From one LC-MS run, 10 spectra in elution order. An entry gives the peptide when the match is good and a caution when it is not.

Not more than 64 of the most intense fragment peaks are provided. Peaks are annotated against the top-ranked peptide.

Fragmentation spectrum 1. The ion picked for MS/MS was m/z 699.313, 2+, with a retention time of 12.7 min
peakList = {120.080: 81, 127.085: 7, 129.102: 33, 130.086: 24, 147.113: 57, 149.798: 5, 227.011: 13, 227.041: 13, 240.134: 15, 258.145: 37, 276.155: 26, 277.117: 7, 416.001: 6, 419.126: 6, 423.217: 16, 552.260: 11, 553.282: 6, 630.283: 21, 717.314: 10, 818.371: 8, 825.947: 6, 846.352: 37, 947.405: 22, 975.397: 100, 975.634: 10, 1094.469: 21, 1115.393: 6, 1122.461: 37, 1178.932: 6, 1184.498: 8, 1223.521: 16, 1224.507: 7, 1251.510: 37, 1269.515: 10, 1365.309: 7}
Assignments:
y1+ 147.113
y2+ 276.155
y3+ 423.217
y4+ 552.260
y10+ 1184.498
b5+ 630.283
b6+ 717.314
b7+ 846.352
b8+ 975.397
b9+ 1122.461
b10+ 1251.510
y1-H2O+ 129.102
y1-NH3+ 130.086
y2-H2O+ 258.145
a8+ 947.405
a9+ 1094.469
a10+ 1223.521
EF internal 277.117
F immonium 120.080
Possible identities:
#1 [+57.0215]-RGETESEEFEK (prob. 0.60)

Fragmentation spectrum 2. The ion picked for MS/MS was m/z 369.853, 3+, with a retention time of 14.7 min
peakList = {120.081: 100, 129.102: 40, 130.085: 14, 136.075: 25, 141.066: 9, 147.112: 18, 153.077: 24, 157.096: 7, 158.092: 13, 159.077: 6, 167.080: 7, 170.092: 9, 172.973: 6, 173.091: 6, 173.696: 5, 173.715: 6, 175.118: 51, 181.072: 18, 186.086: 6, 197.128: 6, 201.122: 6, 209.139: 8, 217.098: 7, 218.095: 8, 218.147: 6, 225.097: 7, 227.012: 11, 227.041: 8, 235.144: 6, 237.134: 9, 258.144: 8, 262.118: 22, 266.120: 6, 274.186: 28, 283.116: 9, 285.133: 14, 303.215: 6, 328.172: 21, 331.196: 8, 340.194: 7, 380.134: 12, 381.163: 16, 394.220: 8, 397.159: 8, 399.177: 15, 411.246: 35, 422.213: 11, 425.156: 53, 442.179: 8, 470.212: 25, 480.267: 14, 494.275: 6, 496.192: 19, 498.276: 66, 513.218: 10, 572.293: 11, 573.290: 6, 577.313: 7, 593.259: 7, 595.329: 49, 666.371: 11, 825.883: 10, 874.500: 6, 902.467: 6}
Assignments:
y1+ 175.118
y2+ 274.186
y3+ 411.246
y4+ 498.276
y5+ 595.329
y6+ 666.371
b1+ 181.072
b3+ 442.179
b4+ 513.218
y1-NH3+ 158.092
y3-NH3+ 394.220
y4-H2O+ 480.267
y5-H2O+ 577.313
b3-NH3+ 425.156
b4-NH3+ 496.192
a1+ 153.077
NA internal 186.086
HV-CO internal 209.139
SH internal 225.097
HV internal 237.134
FN internal 262.118
F immonium 120.081
Possible identities:
#1 [+43.0058]-HFNAPSHVR (prob. 0.85)

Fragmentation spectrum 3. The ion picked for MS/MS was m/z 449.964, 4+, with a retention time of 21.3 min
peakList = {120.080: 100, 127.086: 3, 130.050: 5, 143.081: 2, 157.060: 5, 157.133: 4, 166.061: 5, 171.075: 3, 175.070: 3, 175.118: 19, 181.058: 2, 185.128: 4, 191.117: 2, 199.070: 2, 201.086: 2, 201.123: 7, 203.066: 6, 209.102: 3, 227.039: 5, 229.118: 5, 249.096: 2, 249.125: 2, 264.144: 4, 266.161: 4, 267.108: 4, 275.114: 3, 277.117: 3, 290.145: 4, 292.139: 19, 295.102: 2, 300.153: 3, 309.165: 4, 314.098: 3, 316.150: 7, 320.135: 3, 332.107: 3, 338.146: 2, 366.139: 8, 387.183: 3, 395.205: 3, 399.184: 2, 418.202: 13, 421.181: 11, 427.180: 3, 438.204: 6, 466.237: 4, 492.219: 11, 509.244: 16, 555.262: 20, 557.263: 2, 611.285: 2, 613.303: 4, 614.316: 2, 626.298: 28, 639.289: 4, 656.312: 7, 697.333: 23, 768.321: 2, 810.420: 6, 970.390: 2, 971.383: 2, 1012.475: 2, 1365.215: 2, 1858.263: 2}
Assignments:
y1+ 175.118
y2+ 290.145
y3+ 418.202
y4+ 555.262
y5+ 626.298
y6+ 697.333
y7+ 810.420
y9+ 1012.475
b2+ 309.165
b3+ 438.204
b4+ 509.244
b5+ 656.312
b2-NH3+ 292.139
b3-NH3+ 421.181
b4-NH3+ 492.219
b5-NH3+ 639.289
b6-NH3+ 768.321
b8-NH3+ 970.390
AA internal 143.081
LA-CO internal 157.133
SD-CO internal 175.070
LA internal 185.128
EA internal 201.086
DL-CO internal 201.123
SD internal 203.066
AH internal 209.102
DL internal 229.118
HE-H2O internal 249.096
HE internal 267.108
FE internal 277.117
DLA internal 300.153
ESD-H2O internal 314.098
SDL internal 316.150
HEA-H2O internal 320.135
ESD internal 332.107
HEA internal 338.146
SDLA internal 387.183
F immonium 120.080
Possible identities:
#1 [+43.0058]-KHEAFESDLAAHQDR (prob. 0.75)
#2 K[+43.0058]HEAFESDLAAHQDR (prob. 0.10)
Positional isomers that this scan does not fully resolve.

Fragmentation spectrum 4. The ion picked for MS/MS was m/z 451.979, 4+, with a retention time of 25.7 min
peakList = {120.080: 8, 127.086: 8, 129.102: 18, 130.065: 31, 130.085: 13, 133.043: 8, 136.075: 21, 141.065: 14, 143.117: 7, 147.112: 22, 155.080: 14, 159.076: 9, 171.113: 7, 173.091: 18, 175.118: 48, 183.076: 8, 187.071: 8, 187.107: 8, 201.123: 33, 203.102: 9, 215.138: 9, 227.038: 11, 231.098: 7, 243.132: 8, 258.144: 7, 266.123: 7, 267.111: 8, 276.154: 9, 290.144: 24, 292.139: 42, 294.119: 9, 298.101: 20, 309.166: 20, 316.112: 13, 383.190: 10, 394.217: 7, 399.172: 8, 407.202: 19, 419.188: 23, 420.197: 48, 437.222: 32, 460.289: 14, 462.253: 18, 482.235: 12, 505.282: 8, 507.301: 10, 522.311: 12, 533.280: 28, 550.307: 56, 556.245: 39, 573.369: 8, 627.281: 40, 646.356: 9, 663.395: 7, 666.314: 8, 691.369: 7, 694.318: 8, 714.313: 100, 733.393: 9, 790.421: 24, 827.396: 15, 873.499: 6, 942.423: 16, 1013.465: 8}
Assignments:
y1+ 175.118
y2+ 290.144
y3+ 419.188
y4+ 556.245
y5+ 627.281
y6+ 714.313
y7+ 827.396
y8+ 942.423
y9+ 1013.465
b2+ 309.166
b3+ 437.222
b4+ 550.307
b5+ 663.395
b2-NH3+ 292.139
b3-NH3+ 420.197
b4-NH3+ 533.280
a4+ 522.311
SA-H2O internal 141.065
SA internal 159.076
AD internal 187.071
IS internal 201.123
LE-CO internal 215.138
LE internal 243.132
HQ internal 266.123
EAD-H2O internal 298.101
EAD internal 316.112
Possible identities:
#1 [+43.0058]-KHQLLEADISAHEDR (prob. 0.50)
#2 K[+43.0058]HQLLEADISAHEDR (prob. 0.40)
Positional isomers that this scan does not fully resolve.

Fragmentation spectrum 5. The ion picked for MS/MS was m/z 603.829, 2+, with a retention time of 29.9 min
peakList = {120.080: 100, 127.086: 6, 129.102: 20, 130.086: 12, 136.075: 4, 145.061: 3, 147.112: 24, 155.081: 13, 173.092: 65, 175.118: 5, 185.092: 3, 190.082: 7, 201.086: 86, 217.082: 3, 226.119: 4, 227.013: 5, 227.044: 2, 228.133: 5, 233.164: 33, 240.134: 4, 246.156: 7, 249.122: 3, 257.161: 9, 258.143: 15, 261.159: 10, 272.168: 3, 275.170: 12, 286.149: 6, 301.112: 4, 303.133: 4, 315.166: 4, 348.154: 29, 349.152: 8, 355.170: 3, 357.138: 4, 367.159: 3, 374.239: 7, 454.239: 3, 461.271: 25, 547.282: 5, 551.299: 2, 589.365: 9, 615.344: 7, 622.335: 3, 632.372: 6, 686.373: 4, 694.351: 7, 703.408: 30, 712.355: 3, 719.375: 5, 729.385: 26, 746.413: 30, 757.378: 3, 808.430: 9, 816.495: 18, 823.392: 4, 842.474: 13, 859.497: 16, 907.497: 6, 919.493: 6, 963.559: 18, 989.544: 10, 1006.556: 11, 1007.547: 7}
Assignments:
y1+ 147.112
y2+ 275.170
y3+ 374.239
y4+ 461.271
y5+ 632.372
y6+ 746.413
y7+ 859.497
y8+ 1006.556
b2+ 201.086
b3+ 348.154
y1-H2O+ 129.102
y1-NH3+ 130.086
y2-H2O+ 257.161
y2-NH3+ 258.143
y5-NH3+ 615.344
y6-NH3+ 729.385
y7-NH3+ 842.474
y8-NH3+ 989.544
a2+ 173.092
LN internal 228.133
FL-CO internal 233.164
FL internal 261.159
NK[+43.0058] internal 286.149
SVQ internal 315.166
F immonium 120.080
Possible identities:
#1 AEFLNK[+43.0058]SVQK (prob. 0.90)

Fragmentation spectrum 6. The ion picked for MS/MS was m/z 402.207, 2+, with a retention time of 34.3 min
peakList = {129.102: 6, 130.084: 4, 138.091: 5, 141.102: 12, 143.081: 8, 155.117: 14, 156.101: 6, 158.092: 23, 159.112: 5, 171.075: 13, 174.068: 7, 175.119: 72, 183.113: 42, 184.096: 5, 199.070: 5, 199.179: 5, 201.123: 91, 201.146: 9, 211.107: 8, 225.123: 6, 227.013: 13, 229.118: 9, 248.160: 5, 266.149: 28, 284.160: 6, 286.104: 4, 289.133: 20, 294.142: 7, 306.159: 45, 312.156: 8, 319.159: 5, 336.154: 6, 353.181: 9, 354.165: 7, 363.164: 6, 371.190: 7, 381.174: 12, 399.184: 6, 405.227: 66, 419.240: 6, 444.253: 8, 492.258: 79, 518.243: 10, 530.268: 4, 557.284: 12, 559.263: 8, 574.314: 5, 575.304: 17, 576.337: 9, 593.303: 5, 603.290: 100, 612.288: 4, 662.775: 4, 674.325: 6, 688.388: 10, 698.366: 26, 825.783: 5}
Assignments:
y1+ 175.119
y2+ 306.159
y3+ 405.227
y4+ 492.258
y5+ 575.304
y6+ 688.388
b2+ 229.118
b3+ 312.156
b4+ 399.184
y1-NH3+ 158.092
y2-NH3+ 289.133
y5-H2O+ 557.284
b2-H2O+ 211.107
b3-H2O+ 294.142
b4-H2O+ 381.174
a2+ 201.123
a3+ 284.160
a4+ 371.190
T[-18.0106]S-CO internal 143.081
T[-18.0106]S internal 171.075
Possible identities:
#1 DLT[-18.0106]SVMR (prob. 0.90)

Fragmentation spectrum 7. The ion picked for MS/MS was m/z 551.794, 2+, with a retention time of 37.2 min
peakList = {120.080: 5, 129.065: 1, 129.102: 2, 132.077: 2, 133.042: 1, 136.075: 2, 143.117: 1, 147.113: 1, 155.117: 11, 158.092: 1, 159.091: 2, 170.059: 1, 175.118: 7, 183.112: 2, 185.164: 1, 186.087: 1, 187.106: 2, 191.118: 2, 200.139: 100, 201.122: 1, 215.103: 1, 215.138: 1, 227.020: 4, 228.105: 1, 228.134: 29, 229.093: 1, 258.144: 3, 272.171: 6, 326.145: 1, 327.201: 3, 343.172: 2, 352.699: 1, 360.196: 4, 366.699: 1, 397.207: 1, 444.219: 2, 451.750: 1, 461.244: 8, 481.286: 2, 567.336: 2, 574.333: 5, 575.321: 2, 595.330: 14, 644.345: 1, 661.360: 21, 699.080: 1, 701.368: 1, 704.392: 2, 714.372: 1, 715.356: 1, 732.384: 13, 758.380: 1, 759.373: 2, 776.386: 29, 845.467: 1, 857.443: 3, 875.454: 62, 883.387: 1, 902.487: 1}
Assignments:
y1+ 175.118
y3+ 360.196
y4+ 461.244
y5+ 574.333
y6+ 661.360
y7+ 776.386
y8+ 875.454
b2+ 228.134
b3+ 327.201
y1-NH3+ 158.092
y3-NH3+ 343.172
y4-NH3+ 444.219
y7-H2O+ 758.380
y8-H2O+ 857.443
a2+ 200.139
SI-H2O internal 183.112
GQ internal 186.087
VD-CO internal 187.106
SI internal 201.122
VD internal 215.103
IT internal 215.138
Possible identities:
#1 [+57.0215]-GIVDSITGQR (prob. 0.70)

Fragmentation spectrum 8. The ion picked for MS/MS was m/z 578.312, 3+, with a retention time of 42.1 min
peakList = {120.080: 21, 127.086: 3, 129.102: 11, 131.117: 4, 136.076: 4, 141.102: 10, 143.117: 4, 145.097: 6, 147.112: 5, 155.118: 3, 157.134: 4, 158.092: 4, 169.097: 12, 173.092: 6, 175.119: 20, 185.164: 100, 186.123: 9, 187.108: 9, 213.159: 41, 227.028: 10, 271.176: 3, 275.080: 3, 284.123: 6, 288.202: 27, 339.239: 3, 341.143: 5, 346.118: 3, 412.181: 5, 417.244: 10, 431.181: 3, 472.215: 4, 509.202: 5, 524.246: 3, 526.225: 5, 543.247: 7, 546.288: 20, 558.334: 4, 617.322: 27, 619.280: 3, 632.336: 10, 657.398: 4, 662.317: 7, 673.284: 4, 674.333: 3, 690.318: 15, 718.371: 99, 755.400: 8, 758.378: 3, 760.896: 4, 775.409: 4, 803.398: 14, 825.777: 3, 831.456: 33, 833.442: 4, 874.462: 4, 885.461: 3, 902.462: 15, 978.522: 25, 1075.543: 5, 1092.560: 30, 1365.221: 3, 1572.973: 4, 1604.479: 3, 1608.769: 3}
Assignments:
y1+ 175.119
y2+ 288.202
y3+ 417.244
y4+ 546.288
y5+ 617.322
y6+ 718.371
y7+ 831.456
y8+ 978.522
y9+ 1092.560
y13++ 760.896
b2+ 213.159
b7+ 755.400
b8+ 902.462
y1-NH3+ 158.092
y2-NH3+ 271.176
y9-NH3+ 1075.543
a2+ 185.164
TA-CO internal 145.097
TA internal 173.092
GDK[+57.0215]N internal 472.215
F immonium 120.080
Possible identities:
#1 VLAGDK[+57.0215]NFITAEELR (prob. 0.55)
#2 VLAGD[+57.0215]KNFITAEELR (prob. 0.15)
Positional isomers that this scan does not fully resolve.

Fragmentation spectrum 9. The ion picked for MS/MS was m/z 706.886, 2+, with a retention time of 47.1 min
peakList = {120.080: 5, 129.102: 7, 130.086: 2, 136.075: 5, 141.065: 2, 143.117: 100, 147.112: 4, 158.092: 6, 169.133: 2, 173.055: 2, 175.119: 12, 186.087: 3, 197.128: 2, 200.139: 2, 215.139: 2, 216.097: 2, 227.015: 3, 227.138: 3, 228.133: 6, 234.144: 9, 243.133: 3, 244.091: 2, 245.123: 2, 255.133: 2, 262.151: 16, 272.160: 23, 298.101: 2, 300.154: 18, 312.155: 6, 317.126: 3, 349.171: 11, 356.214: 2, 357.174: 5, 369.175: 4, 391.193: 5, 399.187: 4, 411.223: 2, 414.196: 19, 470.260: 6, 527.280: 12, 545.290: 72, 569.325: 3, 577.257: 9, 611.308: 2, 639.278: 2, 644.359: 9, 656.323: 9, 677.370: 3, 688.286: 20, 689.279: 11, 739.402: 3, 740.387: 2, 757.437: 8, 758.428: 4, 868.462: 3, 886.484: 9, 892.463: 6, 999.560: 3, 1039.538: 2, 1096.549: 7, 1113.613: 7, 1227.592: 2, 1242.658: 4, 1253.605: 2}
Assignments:
y1+ 147.112
y2+ 234.144
y3+ 349.171
y5+ 545.290
y6+ 644.359
y7+ 757.437
y8+ 886.484
y9+ 999.560
y10+ 1113.613
y11+ 1242.658
b2+ 300.154
b3+ 414.196
b4+ 527.280
b5+ 656.323
y1-H2O+ 129.102
y1-NH3+ 130.086
a1+ 143.117
a2+ 272.160
VP-CO internal 169.133
VP internal 197.128
NL-CO internal 200.139
LE-CO internal 215.139
EN-CO internal 216.097
NL internal 228.133
LE internal 243.133
EN internal 244.091
PVD internal 312.155
LEL internal 356.214
ENL internal 357.174
PVDS internal 399.187
VPVD internal 411.223
NLEL internal 470.260
Possible identities:
#1 [+57.0215]-IENLELVPVDSK (prob. 0.90)

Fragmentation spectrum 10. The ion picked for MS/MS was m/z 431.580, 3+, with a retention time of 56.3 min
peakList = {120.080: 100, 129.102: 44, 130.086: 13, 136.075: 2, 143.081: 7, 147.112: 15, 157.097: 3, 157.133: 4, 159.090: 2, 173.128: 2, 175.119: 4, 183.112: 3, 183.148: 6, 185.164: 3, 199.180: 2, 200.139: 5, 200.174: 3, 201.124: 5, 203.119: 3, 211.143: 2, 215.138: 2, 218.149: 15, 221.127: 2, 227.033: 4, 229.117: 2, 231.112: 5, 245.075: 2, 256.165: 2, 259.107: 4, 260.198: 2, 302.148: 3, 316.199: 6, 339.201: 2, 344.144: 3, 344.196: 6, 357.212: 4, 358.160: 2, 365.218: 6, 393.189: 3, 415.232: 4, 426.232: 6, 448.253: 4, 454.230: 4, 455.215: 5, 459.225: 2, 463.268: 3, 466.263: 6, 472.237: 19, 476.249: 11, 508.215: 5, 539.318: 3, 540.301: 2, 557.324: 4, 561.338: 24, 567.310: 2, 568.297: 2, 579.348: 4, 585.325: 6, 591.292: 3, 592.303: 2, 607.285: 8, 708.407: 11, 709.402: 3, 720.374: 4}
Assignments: none
Possible identities: no confident match

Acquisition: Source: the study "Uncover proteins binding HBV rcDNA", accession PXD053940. Taxon: Homo sapiens. Protein digestion was performed with trypsin. Data were collected with HCD fragmentation on Orbitrap Exploris 480.